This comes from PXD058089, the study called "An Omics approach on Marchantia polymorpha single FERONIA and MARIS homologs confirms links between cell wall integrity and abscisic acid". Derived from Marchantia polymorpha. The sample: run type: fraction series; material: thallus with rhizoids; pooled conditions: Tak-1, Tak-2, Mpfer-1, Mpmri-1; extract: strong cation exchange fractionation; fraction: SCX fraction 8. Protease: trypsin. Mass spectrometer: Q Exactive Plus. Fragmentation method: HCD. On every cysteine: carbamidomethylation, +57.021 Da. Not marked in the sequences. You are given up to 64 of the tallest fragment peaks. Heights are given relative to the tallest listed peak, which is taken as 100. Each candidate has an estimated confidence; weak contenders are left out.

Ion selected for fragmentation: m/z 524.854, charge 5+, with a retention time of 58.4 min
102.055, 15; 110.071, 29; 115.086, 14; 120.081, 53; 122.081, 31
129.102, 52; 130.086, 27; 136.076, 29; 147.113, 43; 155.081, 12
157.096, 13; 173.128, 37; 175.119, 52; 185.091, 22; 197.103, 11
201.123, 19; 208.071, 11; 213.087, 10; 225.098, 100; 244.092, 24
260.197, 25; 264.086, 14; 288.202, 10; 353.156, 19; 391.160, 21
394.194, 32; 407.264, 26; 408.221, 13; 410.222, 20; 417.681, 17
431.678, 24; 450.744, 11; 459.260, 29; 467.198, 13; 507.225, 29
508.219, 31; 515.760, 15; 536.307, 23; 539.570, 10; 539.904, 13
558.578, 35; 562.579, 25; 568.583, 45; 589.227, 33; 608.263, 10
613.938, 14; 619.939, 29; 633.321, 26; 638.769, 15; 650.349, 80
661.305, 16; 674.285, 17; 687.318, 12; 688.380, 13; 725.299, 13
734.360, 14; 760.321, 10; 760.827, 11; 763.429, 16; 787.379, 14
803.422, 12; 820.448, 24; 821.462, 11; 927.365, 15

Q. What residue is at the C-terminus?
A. Lysine (K).

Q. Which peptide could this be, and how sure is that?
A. SHQSNGNHAEDVKDPSPGLNEFLK (0.99)

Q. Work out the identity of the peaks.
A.
  147.113 y1
  260.197 y2
  407.264 y3
  536.307 y4
  650.349 y5
  763.429 y6
  820.448 y7
  459.260 y8²⁺
  225.098 b2
  353.156 b3
  725.299 b7
  431.678 b8²⁺
  467.198 b9²⁺
  589.227 b11²⁺
  638.769 b12²⁺
  760.321 b14²⁺
  507.225 b14³⁺
  539.570 b15³⁺
  568.583 b16³⁺
  619.939 b18³⁺
  129.102 y1-H2O
  130.086 y1-NH3
  633.321 y5-NH3
  803.422 y7-NH3
  450.744 y8-NH3²⁺
  197.103 a2
  155.081 int PG
  157.096 int PS-CO
  185.091 int PS
  213.087 int DP
  244.092 int NE
  391.160 int NEF
  102.055 imm E
  110.071 imm H
  120.081 imm F
  539.904 b15³⁺ iso1
  760.827 b14²⁺ iso1